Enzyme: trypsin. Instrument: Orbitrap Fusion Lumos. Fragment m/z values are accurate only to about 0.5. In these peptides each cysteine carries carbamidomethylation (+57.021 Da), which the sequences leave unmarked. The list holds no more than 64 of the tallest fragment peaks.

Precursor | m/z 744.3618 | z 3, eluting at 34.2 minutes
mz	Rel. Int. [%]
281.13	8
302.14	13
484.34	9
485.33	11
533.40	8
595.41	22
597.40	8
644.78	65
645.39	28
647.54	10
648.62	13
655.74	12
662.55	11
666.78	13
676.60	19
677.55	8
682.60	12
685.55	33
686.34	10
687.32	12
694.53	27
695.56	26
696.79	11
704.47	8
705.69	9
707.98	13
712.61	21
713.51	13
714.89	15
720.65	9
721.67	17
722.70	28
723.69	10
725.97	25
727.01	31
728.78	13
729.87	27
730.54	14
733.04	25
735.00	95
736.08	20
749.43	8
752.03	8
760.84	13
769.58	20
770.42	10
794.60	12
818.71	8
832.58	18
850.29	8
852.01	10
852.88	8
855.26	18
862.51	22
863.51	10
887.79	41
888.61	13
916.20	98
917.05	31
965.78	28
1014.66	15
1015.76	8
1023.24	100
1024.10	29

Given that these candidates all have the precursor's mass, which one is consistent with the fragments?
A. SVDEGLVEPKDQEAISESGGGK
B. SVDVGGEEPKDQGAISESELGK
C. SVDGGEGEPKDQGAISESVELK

Pick B, SVDVGGEEPKDQGAISESELGK.

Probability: 99%
Assignments: b3 at 302.14, y5 at 533.40, b14 2+ at 685.55, y14 2+ at 729.87, y7 at 749.43, y15 2+ at 794.60, y8 at 862.51, y8 13C at 863.51, y17 2+ at 887.79, y18 2+ at 916.20, y19 2+ at 965.78, y20 2+ at 1023.24